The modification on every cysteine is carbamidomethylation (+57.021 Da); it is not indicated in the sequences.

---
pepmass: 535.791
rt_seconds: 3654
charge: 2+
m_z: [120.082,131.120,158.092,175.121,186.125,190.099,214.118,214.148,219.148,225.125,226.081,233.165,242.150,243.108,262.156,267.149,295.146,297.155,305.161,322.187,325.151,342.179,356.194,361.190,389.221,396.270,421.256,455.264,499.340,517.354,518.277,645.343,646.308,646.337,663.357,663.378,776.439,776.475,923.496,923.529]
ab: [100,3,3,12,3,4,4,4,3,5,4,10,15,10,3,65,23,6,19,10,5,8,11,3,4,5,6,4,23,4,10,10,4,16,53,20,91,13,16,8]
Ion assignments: 120.082 (immonium F) | 776.439 (y6) | 267.149 (a2) | 663.357 (y5) | 295.146 (b2) | 305.161 (y2-NH3) | 923.496 (y7) | 646.337 (y5-NH3) | 242.150 (internal IQ) | 175.121 (y1) | 356.194 (internal IQN) | 322.187 (y2) | 518.277 (b4-H2O) | 243.108 (internal QN) | 342.179 (internal QNV) | 421.256 (y3) | 389.221 (internal FIQ) | 214.118 (internal NV) | 455.264 (internal IQNV) | 186.125 (internal NV-CO) | 158.092 (y1-NH3) | 361.190 (internal NVF)
Putative peptide: FFIQNVFR - 0.99
Modified residues: none; Molecular formula: C53H75N13O11; Calculated mass: 1069.5709 Da; Explained intensity: 79%; Cleavages seen: 6 of 7; Species: Mus musculus; Measured neutral mass: 1069.567 Da; Order not fixed by the main ion series: Q4-N5

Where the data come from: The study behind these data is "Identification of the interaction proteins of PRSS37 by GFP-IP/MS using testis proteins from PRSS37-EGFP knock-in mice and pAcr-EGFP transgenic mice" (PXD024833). The sample was obtained from Mus musculus. Sample conditions: material: testis; genotype: PRSS37-EGFP knock-in heterozygous; extract: anti-GFP immunoprecipitation. The protein sample was treated with trypsin for digestion. Mass spectrometer: TripleTOF 5600.